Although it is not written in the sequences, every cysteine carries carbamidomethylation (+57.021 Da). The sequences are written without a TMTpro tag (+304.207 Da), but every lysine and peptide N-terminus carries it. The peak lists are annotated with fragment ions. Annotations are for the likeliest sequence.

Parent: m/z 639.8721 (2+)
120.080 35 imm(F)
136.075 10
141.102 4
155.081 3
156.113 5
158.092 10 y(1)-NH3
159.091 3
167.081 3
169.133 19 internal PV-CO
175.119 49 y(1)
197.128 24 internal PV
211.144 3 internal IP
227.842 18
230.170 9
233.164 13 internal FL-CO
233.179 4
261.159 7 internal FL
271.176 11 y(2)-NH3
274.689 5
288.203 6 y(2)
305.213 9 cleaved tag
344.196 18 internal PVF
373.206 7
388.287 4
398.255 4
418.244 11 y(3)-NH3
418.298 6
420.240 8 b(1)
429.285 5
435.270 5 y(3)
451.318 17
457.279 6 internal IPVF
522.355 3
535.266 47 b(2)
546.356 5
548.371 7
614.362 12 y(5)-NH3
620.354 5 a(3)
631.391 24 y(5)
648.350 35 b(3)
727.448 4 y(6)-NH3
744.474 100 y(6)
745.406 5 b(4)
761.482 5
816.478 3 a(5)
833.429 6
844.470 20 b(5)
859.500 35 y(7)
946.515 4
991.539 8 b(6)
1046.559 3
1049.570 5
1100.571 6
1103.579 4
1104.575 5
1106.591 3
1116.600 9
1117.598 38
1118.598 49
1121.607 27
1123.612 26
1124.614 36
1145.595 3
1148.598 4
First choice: DDIPVFLR
Estimated probability: 0.99
Other contenders: n/a
Elemental formula: C53[13C]7H96N12[15N]2O16
Error: -0.6 ppm
Cleavages seen: 7 of 7
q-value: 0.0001
Protein's organism: Homo sapiens
Observed mass: 1277.730 Da

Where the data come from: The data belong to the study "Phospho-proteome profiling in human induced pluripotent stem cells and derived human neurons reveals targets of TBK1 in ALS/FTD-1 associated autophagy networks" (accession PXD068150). Organism(s): Homo sapiens. Conditions of this sample: method: TMTpro 18-plex, Orbitrap HCD MS2. For digestion, trypsin was used. Fragmentation type: HCD.